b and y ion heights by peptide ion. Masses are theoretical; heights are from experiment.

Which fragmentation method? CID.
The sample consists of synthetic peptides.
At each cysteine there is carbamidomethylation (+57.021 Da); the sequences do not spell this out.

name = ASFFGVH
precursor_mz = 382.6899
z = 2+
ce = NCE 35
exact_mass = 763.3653
156.077 3 [y1]
159.076 31 [b2]
255.145 2 [y2]
303.655 58 [y5++]
306.145 6 [b3]
312.167 22 [y3]
347.171 7 [y6++]
453.213 9 [b4]
459.235 47 [y4]
510.235 2 [b5]
606.303 100 [y5]
609.303 1 [b6]
693.336 7 [y6]
END

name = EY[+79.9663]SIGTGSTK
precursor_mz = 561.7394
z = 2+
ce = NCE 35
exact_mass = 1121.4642
248.160 4 [y2]
335.193 5 [y3]
373.080 4 [b2]
392.214 55 [y4]
460.112 2 [b3]
493.262 16 [y5]
497.218 2 [y9++]
550.283 100 [y6]
573.196 2 [b4]
663.367 12 [y7]
750.399 16 [y8]
END

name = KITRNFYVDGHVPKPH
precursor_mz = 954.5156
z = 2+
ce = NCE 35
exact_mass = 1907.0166
478.277 29 [y4]
499.335 2 [b4]
577.346 4 [y5]
613.378 4 [b5]
666.346 5 [b11++]
715.881 13 [b12++]
760.446 1 [b6]
764.407 1 [b13++]
771.426 71 [y7]
783.402 1 [y13++]
828.454 17 [b14++]
833.926 1 [y14++]
876.981 16 [b15++]
886.453 51 [y8]
890.468 10 [y15++]
923.510 10 [b7]
985.521 2 [y9]
1022.578 6 [b8]
1137.605 100 [b9]
1194.627 1 [b10]
1295.653 1 [y11]
1331.686 9 [b11]
1409.696 2 [y12]
1430.754 81 [b12]
1527.807 2 [b13]
1655.902 11 [b14]
1752.954 8 [b15]
1779.929 2 [y15]
END

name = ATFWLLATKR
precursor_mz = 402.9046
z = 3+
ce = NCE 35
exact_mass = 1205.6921
173.092 15 [b2]
175.119 1 [y1]
238.153 3 [y4++]
294.695 2 [y5++]
303.214 1 [y2]
351.237 5 [y6++]
444.277 22 [y7++]
475.299 2 [y4]
517.811 100 [y8++]
568.335 13 [y9++]
END

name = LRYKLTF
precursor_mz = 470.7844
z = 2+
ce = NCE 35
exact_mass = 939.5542
166.086 16 [y1]
254.660 2 [y4++]
267.134 43 [y2]
270.192 12 [b2]
337.721 14 [b5++]
380.218 20 [y3]
388.245 100 [b6++]
414.242 4 [y6++]
433.256 4 [b3]
508.313 2 [y4]
561.351 42 [b4]
671.376 9 [y5]
674.435 63 [b5]
775.482 11 [b6]
827.477 1 [y6]
END

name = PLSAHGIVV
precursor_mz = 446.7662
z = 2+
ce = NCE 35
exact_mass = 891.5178
211.144 5 [b2]
217.155 18 [y2]
282.150 3 [b6++]
298.176 2 [b3]
330.239 4 [y3]
338.692 33 [b7++]
369.213 1 [b4]
388.227 100 [b8++]
398.240 5 [y8++]
506.272 8 [b5]
563.294 3 [b6]
676.378 33 [b7]
682.388 12 [y7]
775.446 21 [b8]
795.472 2 [y8]
END